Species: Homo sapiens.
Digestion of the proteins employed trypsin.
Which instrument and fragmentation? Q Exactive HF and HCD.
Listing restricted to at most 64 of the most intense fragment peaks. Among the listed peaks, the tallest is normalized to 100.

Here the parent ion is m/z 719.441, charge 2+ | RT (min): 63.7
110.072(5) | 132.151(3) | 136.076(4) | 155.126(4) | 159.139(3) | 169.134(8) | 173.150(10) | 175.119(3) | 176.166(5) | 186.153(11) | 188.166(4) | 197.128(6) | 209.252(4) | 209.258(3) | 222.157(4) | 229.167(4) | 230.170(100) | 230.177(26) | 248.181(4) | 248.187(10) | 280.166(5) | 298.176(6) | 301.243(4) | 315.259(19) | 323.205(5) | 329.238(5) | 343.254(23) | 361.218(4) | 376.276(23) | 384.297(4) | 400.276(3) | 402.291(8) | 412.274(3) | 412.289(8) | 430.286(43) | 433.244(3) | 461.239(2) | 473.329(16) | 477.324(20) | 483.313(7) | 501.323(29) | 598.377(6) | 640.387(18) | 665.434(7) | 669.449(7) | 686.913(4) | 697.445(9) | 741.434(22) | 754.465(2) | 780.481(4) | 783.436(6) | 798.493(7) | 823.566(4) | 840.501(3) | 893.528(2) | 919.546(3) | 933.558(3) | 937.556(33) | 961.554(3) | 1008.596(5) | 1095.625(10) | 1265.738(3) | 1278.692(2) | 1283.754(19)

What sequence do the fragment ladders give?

The precursor's neutral mass is 1436.867 Da, given m/z 719.441 and charge 2+.

y ions in order from the C-terminus, measured from water plus a proton (19.018):
y1 376.276: +357.258 = K(+229.16)
y2 477.324: +101.048 = T
y3 640.387: +163.063 = Y
y4 741.434: +101.047 = T
y5 840.501: +99.067 = V
y6 937.556: +97.055 = P
y7 1008.596: +71.040 = A
y8 1095.625: +87.029 = S
MH+ exceeds the last y ion by 342.25, corresponding to L/I with the terminal +229.16

The b-ion series, read from the N-terminus, with a start of 1.007 (one proton):
b1 343.254: +342.247 = L/I with the terminal +229.16
b2 430.286: +87.032 = S
b3 501.323: +71.037 = A
b4 598.377: +97.054 = P
b5 697.445: +99.068 = V
b6 798.493: +101.048 = T
b7 961.554: +163.061 = Y
Going from the last b ion to the whole peptide (MH+ minus water): 458.31 = maybe K(+229.16) + T; order not shown

[TMT6plex]-LSAPVTYTK[TMT6plex] is the matched peptide, and its calculated mass is 1436.864 Da. Note that the steps do not separate L from I.

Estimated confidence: very strong
Identified fragments: 136.076 immonium Y | 169.134 int PV-CO | 197.128 int PV | 230.170 intact tag | 280.166 int PVT-H2O | 298.176 int PVT | 315.259 a1 | 343.254 b1 | 376.276 y1 | 402.291 a2 | 412.274 b2-H2O | 430.286 b2 | 461.239 int PVTY | 473.329 a3 | 477.324 y2 | 483.313 b3-H2O | 501.323 b3 | 598.377 b4 | 640.387 y3 | 669.449 a5 | 697.445 b5 | 741.434 y4 | 780.481 b6-H2O | 798.493 b6 | 840.501 y5 | 919.546 y6-H2O | 933.558 a7 | 937.556 y6 | 961.554 b7 | 1008.596 y7 | 1095.625 y8